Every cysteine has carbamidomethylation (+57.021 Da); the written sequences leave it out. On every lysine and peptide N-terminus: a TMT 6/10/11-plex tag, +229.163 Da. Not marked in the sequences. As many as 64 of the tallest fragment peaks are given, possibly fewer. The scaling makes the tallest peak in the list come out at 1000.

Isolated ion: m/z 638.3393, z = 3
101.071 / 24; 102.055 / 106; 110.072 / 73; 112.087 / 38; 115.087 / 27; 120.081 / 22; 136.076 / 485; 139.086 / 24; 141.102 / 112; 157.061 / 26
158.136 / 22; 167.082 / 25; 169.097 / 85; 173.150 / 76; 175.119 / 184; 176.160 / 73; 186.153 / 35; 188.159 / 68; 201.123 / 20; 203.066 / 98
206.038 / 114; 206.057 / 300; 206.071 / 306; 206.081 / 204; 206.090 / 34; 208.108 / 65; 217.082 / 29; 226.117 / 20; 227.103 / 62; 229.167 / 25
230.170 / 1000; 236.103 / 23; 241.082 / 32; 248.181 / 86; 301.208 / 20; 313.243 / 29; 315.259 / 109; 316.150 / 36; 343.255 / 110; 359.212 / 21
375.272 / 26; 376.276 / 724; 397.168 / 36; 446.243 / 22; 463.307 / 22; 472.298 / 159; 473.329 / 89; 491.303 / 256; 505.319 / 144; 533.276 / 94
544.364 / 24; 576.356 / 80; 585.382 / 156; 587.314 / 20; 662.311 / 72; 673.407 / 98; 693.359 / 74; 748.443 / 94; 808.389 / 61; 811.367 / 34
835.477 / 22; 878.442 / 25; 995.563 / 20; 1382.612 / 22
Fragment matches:
| m/z | ion |
|---|---|
| 376.276 | y1+ +K |
| 491.303 | y2+ +D |
| 693.359 | y4+ +SD |
| 808.389 | y5+ +D |
| 343.255 | b1+ +L |
| 472.298 | b2+ +E |
| 585.382 | b3+ +L |
| 748.443 | b4+ +Y |
| 835.477 | b5+ +S |
| 315.259 | a1+ |
| 102.055 | imm. E |
| 112.087 | imm. R-NH3 |
| 136.076 | imm. Y |
| 230.170 | intact tag |
Candidates, best first:
1. LELYSNRDSDDK, probability 0.99
Monoisotopic mass: 1911.9944 Da | Organism: Homo sapiens

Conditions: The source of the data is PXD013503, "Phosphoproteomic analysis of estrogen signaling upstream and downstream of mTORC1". The sample was obtained from Homo sapiens. Experimental condition: strain: MCF-7; material: cells; mixed conditions: estrogen; estrogen plus rapamycin. Data were collected on Q Exactive.